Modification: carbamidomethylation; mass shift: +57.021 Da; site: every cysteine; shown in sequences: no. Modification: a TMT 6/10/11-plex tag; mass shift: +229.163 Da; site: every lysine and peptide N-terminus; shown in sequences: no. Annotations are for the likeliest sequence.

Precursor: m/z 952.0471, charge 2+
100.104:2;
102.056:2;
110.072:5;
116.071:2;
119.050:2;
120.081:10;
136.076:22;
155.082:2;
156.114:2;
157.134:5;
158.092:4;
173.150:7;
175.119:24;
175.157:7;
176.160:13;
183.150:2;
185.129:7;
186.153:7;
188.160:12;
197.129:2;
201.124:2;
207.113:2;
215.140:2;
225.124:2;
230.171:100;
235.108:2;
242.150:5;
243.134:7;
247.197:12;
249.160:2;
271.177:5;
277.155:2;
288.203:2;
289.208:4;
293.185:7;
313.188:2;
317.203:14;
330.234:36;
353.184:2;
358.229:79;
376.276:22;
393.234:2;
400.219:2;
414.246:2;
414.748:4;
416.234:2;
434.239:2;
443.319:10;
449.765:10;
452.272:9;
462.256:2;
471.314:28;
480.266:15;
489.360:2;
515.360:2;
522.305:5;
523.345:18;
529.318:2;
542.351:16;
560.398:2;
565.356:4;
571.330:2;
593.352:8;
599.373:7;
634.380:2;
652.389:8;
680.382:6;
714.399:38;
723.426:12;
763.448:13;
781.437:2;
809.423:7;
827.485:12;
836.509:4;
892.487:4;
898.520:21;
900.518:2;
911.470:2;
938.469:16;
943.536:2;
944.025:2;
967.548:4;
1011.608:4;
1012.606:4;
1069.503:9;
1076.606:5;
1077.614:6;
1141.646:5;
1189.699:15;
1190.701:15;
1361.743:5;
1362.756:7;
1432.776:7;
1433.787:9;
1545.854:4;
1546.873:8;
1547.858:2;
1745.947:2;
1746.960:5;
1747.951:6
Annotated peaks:
mz,ion
230.17,tag ion
358.23,b1
714.40,b5
330.23,a1
471.31,b2
175.12,y1
136.08,imm(Y)
898.52,b7
542.35,b3
1190.70,y10 13C
1189.70,y10
763.45,y6
827.49,b6
443.32,a2
1433.79,y13 13C
1362.76,y12 13C
185.13,int(LA)
1432.78,y13
243.13,int(LE)
599.37,b4
1077.61,y9 13C
1361.74,y12
271.18,y2-NH3
157.13,int(LA-CO)
522.31,y4
242.15,int(LQ)
1076.61,y9
1545.85,y14
1012.61,b8 13C
892.49,y7
1011.61,b8
158.09,y1-NH3
249.16,int(YL-CO)
288.20,y2
102.06,imm(E)
434.24,y3-NH3
313.19,int(LQA)
943.54,parent-NH3++
225.12,int(LE-H2O)
277.16,int(YL)
235.11,int(AY)
215.14,int(LE-CO)
207.11,int(AY-CO)
Sequences that fit:
#1 QLAGDIALELQAYLR (0.99)
Modifications: only the fixed ones
Chemical formula: C83[13C]4H144N21[15N]O25
Precursor mass error: +1.0 ppm
Matched intensity: 63%
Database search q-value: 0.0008
Stretches of unproven order: L10-Q11, A12-Y13

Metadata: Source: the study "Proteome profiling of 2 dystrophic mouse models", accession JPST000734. The sample is from Mus musculus. The sample: strain: C57BL/6 background; material: tibialis anterior muscle; health: mixed: healthy and Duchenne muscular dystrophy models; multiplexed genotypes: wild type, mdx, mdx52 (3 mice each); fraction: IEF fraction 36. The digesting enzyme was trypsin. Spectra were acquired by HCD fragmentation; the instrument was Q Exactive.